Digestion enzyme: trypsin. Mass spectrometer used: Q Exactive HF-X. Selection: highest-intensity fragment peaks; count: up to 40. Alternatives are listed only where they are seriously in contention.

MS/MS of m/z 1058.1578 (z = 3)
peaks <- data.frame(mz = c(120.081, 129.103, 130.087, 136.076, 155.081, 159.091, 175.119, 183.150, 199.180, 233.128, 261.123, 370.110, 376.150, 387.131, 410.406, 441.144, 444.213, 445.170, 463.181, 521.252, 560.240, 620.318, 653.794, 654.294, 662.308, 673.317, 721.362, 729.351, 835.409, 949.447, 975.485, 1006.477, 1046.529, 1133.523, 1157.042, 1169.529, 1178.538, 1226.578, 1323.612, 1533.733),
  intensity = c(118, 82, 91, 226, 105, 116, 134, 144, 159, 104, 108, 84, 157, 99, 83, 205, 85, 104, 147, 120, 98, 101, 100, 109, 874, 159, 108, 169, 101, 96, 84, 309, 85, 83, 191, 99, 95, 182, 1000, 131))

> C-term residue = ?
Arginine, R.

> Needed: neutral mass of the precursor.
3171.452 Da, which is the difference m/z − 1.00728 multiplied by 3.

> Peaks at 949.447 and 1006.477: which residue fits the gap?
gap=57.030; residue=glycine (G); residue mass=57.021

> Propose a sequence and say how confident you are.
1) WVDTQVVFAMPYDSPIPGYGNNTVNTMR (90%)

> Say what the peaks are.
imm(F) at 120.08; imm(Y) at 136.08; int(PG) at 155.08; imm(W) at 159.09; y1 at 175.12; int(PY-CO) at 233.13; int(PY) at 261.12; int(PYD) at 376.15; int(PYDS) at 463.18; y4 at 521.25; y5 at 620.32; y12-NH3(2+) at 653.79; y12-NH3(2+) 13C at 654.29; y12(2+) at 662.31; int(PYDSPI) at 673.32; y6 at 721.36; b6 at 729.35; y7 at 835.41; y8 at 949.45; b8 at 975.49; y9 at 1006.48; b9 at 1046.53; y10 at 1169.53; y11 at 1226.58; y12 at 1323.61; y14 at 1533.73

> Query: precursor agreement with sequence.
The mass error is -8.8 ppm, as the calculated m/z is 1058.1671.

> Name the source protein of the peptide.
Alpha-1,4 glucan phosphorylase (DPMN_089197, A0A9D4KVI1, Dreissena polymorpha), residues 135 to 162 (not unique: other genes encoding it, 1).